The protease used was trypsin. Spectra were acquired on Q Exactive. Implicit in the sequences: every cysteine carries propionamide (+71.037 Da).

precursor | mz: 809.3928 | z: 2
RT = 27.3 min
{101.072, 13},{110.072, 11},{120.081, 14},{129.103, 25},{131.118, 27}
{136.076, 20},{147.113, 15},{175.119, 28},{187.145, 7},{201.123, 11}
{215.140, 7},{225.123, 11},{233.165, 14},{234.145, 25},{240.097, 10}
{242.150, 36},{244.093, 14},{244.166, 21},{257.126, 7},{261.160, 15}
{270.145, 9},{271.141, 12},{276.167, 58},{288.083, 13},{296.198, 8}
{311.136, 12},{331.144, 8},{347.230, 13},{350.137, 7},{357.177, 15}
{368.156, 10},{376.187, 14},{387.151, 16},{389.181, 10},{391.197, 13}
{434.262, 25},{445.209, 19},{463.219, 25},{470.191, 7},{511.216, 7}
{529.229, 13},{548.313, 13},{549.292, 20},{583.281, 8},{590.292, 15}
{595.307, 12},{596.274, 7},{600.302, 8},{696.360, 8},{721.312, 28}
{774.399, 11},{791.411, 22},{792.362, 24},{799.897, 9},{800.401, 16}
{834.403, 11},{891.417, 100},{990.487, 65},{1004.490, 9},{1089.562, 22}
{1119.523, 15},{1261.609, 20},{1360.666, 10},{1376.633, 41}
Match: LQDGDVVGINTDDTR
ID confidence: 0.99
Mods: none; Chemical formula: C65H108N20O28; Calculated mass: 1616.7642 Da; Share of listed intensity explained: 46%; Measured neutral mass: 1616.771 Da; Order not fixed by the main ion series: L1-Q2, G4-D5, N10-D12
Ions assigned: 175.119 y1 | 276.167 y2 | 391.197 y3 | 721.312 y6 | 834.403 y7 | 891.417 y8 | 990.487 y9 | 1089.562 y10 | 1261.609 y12 | 1376.633 y13 | 242.150 b2 | 357.177 b3 | 529.229 b5 | 225.123 b2-NH3 | 511.216 b5-H2O | 244.093 int QD | 288.083 int DGD | 387.151 int DGDV | 101.072 Q immonium